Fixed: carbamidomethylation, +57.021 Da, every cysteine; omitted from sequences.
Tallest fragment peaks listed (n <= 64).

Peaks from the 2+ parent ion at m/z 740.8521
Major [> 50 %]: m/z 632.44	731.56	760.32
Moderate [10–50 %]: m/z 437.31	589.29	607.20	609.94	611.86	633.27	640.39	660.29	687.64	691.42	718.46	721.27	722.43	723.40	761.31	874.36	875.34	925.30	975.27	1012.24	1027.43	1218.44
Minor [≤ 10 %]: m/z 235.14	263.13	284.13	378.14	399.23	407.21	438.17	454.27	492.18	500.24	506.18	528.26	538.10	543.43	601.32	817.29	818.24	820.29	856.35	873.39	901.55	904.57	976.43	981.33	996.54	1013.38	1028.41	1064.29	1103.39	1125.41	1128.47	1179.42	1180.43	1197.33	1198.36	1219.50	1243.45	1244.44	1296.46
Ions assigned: y2 +VR[+10.0083] 284.13, y3 +D 399.23, y4 +T 500.24, y6 +PY 760.32, y7 +N 874.36, y8 +T 975.27, y9 +Q 1103.39, y10 +D 1218.44, y10++ 609.94, y11++ +Y 691.42, b2 +VY 263.13, b3 +D 378.14, b4 +Q 506.18, b5 +T 607.20, b6 +N 721.27, b8 +PY 981.33, b10 +TD 1197.33, b11 +V 1296.46, y7-H2O 856.35, b5-H2O 589.29, b10-H2O 1179.42, a2 235.14, parent-H2O++ 731.56, y6 isotope 761.31, y7 isotope 875.34, y8 isotope 976.43, b10 isotope 1198.36, y10 isotope 1219.50
Best hit: VYDQTNPYTDVR[+10.0083]
Assignment confidence: 99%
Runners-up: none
Modifications: a heavy SILAC label on R12; Elemental formula: C58[13C]6H95N13[15N]4O23; Matched intensity: 44%; Bond coverage: 10 of 11; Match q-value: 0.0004; Source protein: Ubiquitin carboxyl-terminal hydrolase 24 (USP24, Q9UPU5); Residues: 2017-2028; Observed mass: 1479.690 Da

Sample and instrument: The biological source of the sample is Homo sapiens. Sample conditions: strain: 293T; material: cell lysate; extract: streptavidin affinity purification. Proteolytic enzyme: trypsin. The measurements were made on LTQ Orbitrap Velos. Fragment tolerance: 0.5 m/z.